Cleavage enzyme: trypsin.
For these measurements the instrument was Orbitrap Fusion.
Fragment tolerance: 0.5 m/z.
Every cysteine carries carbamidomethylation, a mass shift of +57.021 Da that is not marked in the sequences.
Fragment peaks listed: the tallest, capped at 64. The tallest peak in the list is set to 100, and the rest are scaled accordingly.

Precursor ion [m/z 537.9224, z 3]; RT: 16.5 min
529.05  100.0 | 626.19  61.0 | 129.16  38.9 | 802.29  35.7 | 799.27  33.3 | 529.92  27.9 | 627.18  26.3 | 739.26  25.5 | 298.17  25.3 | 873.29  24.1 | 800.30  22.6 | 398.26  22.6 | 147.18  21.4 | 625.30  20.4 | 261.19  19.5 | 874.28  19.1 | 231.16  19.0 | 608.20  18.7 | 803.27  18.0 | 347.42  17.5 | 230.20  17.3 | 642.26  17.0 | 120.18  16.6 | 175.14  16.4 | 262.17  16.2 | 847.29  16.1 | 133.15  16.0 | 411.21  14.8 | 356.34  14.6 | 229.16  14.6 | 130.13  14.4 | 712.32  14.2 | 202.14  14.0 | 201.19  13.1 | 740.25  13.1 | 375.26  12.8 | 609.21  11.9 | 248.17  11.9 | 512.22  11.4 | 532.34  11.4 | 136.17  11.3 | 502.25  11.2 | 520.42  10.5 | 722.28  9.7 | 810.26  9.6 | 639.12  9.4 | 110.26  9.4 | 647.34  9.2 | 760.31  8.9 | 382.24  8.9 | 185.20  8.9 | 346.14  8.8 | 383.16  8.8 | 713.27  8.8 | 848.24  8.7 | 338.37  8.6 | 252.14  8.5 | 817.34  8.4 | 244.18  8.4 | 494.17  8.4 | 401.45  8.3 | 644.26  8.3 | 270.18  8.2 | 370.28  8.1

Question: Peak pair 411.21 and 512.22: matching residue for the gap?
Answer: The gap equals 101.01 and corresponds to threonine (T), which has a residue mass of 101.05.

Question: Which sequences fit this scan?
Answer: CHLTNIACLMHNK (confident)

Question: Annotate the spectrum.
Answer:
147.18 → y1
261.19 → y2
398.26 → y3
529.05 → y4
642.26 → y5
802.29 → y6
873.29 → y7
298.17 → b2
411.21 → b3
512.22 → b4
626.19 → b5
739.26 → b6
370.28 → b6++
810.26 → b7
129.16 → y1-H2O
494.17 → b4-H2O or y8++
608.20 → b5-H2O or b10++
529.92 → y4 isotope
627.18 → b5 isotope
740.25 → b6 isotope
803.27 → y6 isotope

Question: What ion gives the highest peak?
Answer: The m/z 529.05 peak is y4, meaning the last 4 residues (MHNK), charge 1+.

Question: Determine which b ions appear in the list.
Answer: b2, b3, b4, b5, b6 and b7.

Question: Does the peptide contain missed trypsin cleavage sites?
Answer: None present.